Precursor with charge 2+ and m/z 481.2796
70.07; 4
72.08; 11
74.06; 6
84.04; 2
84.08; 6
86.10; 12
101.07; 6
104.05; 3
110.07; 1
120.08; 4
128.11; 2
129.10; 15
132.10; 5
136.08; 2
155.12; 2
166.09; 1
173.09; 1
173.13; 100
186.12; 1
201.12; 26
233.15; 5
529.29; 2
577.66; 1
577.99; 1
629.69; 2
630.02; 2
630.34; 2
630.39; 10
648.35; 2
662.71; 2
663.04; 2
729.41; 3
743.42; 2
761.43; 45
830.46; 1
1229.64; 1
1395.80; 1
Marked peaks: 132.10: y1, 233.15: y2, 630.39: y6, 761.43: y7, 201.12: b2, 729.41: b7, 830.46: b8, 743.42: y7-18, 74.06: a1, 173.13: a2, 173.09: AT internal, 72.08: imm(V), 86.10: imm(L/I), 104.05: imm(M)
Best match: TVMGRIATL - 65%; SLMIRQTI - 30%
Neutral mass: 960.545 Da

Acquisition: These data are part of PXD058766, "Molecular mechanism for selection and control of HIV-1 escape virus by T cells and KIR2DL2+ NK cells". Species in the dataset: Homo sapiens and Human immunodeficiency virus 1. Conditions of this sample: strain: CD4.221-C*12:02; material: B lymphoblastoid cells; treatment: HIV-1 NL4-3 PolV472A infection; genotype: virus Pol V472A mutant; time: 3 days post infection; extract: HLA class I peptides (W6/32 immunoprecipitation); fraction: even fraction pool. Prep note: protease digestion skipped. Spectra from Q Exactive HF.